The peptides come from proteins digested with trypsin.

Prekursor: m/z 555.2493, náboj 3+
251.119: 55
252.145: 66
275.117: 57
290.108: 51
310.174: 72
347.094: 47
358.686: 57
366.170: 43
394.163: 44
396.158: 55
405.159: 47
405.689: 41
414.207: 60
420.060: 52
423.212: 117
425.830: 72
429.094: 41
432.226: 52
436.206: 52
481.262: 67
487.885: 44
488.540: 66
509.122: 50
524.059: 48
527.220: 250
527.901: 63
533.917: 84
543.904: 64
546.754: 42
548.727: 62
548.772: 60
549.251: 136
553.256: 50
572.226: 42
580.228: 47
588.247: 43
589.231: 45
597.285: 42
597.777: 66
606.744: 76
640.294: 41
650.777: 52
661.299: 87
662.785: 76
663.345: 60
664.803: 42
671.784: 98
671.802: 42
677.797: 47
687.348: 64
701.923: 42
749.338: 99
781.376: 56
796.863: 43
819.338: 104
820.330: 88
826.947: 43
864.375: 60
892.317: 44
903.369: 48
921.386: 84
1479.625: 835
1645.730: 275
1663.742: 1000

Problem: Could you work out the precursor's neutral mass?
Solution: It comes to 1662.726 Da, via (m/z − 1.00728) × 3.

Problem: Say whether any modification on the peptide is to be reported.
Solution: Yes, it is modified: carbamidomethylation on C12.

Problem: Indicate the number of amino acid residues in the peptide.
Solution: Its length is 14 residues.

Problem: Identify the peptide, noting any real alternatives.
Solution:
- ALHLDHGTYEGC(+57.02)YK - 99%

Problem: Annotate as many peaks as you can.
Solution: y(2) (310.174) | b(8)-H2O^2+ (414.207) | b(8)^2+ (423.212) | y(4) (527.220) | y(9)-H2O^2+ (548.727) | parent-H2O^3+ (549.251) | b(11)^2+ (597.777) | y(10)-NH3^2+ (606.744) | y(11)-H2O^2+ (662.785) | y(11)^2+ (671.784) | b(12)^2+ (677.797) | b(6) (687.348) | y(13)^2+ (796.863) | y(6) (819.338) | y(7)-NH3 (903.369) | y(12) (1479.625) | parent (1663.742)

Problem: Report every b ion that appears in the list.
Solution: b6, b8, b11 and b12.

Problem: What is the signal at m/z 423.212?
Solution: Ion b(8)^2+ is the peak at m/z 423.212: the first 8 residues (ALHLDHGT), charge 2+.